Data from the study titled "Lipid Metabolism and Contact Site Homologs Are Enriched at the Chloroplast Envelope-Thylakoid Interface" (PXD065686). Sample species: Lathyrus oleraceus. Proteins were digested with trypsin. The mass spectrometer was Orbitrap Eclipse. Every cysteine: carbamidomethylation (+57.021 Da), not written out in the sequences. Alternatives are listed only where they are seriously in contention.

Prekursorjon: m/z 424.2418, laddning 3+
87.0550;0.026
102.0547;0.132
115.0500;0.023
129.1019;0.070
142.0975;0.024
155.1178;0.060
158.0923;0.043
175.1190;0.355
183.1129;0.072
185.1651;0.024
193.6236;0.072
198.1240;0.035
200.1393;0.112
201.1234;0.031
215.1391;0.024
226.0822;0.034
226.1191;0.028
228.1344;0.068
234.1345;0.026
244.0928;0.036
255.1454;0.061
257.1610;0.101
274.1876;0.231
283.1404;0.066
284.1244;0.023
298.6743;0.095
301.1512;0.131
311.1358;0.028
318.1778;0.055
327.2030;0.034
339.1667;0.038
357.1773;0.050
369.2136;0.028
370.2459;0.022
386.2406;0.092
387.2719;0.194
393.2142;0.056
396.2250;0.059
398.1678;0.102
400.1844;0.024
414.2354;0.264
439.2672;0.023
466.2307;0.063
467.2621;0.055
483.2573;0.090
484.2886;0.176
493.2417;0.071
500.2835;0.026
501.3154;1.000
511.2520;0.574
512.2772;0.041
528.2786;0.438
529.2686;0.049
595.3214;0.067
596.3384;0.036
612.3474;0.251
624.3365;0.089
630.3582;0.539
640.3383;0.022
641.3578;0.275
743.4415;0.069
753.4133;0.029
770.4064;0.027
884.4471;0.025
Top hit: KGDINIENLVR (99%)
Modifications: none | Elemental formula: C54H95N17O18 | Precursor error: -0.4 ppm | Matched intensity: 79% | Bond coverage: 8 of 10 | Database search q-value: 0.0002 | Observed mass: 1269.704 Da
Ion assignments: [(87.0550, "Imm-N"), (102.0547, "Imm-E"), (158.0923, "y1-NH3"), (175.1190, "y1"), (200.1393, "int. IN-CO"), (226.0822, "int. EN-H2O"), (228.1344, "int. IN"), (244.0928, "int. EN"), (257.1610, "y2-NH3"), (274.1876, "y2"), (283.1404, "b3-H2O"), (284.1244, "b3-NH3"), (301.1512, "b3"), (327.2030, "int. NLV"), (339.1667, "int. NIE-H2O"), (357.1773, "int. NIE"), (370.2459, "y3-NH3"), (386.2406, "a4"), (387.2719, "y3"), (396.2250, "b4-H2O"), (400.1844, "int. GDIN"), (414.2354, "b4"), (484.2886, "y4-NH3"), (500.2835, "a5"), (501.3154, "y4"), (511.2520, "b5-NH3"), (528.2786, "b5"), (612.3474, "y5-H2O"), (624.3365, "b6-NH3"), (630.3582, "y5"), (641.3578, "b6"), (743.4415, "y6"), (770.4064, "b7"), (884.4471, "b8")]